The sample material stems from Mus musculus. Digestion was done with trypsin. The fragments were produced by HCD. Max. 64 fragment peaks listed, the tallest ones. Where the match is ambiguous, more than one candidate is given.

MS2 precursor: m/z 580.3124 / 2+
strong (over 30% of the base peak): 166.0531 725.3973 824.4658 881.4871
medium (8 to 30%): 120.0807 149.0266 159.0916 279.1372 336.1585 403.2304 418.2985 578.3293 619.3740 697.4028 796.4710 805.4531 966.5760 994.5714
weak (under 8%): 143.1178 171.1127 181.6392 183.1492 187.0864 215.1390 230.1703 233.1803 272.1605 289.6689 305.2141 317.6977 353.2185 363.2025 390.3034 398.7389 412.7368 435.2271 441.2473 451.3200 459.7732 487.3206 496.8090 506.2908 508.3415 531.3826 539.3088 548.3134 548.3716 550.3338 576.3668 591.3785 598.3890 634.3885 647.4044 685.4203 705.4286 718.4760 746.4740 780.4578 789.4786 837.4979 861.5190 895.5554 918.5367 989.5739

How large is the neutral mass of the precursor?
With 1.00728 as the proton mass, (m/z − 1.00728) × 2 = 1158.610 Da.

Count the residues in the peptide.
Length: 7 residues.

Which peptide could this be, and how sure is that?
(tmtpro)-LC(cam)FVGLM(ox) - 99%

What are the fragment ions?
120.0807 [F immonium] | 143.1178 [internal-GL-CO] | 166.0531 [y1] | 171.1127 [internal-GL] | 215.1390 [y2-CH4SO] | 272.1605 [y3-CH4SO] | 279.1372 [y2] | 305.2141 [whole tag] | 336.1585 [y3] | 390.3034 [a1] | 418.2985 [b1] | 435.2271 [y4] | 548.3134 [parent-CH4SO++] | 550.3338 [a2] | 578.3293 [b2] | 697.4028 [a3] | 725.3973 [b3] | 796.4710 [a4] | 824.4658 [b4] | 881.4871 [b5] | 966.5760 [a6] | 994.5714 [b6]

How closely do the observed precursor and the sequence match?
Calc. m/z 580.3124, error +0.1 ppm.